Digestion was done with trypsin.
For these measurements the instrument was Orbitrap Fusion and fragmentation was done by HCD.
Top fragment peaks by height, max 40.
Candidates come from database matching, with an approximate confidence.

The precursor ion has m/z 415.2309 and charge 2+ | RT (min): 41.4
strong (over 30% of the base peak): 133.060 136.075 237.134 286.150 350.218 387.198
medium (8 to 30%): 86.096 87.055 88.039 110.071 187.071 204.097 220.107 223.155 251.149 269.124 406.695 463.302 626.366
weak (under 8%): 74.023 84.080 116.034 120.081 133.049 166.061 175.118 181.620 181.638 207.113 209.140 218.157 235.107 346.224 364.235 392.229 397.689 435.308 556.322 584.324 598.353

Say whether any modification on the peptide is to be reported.
No, none to report.

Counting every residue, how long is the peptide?
Residues: 7.

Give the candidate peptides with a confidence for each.
VHLIYAN - 98%

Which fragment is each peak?
133.060 y1
350.218 b3
237.134 b2
136.075 immonium Y
463.302 b4
87.055 immonium N
110.071 immonium H
251.149 int HL
187.071 y2-NH3
86.096 immonium L/I
204.097 y2
626.366 b5
223.155 int HL-CO
207.113 int YA-CO
435.308 a4
209.140 a2
364.235 int HLI
235.107 int YA
116.034 y1-NH3

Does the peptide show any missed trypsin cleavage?
Zero missed sites.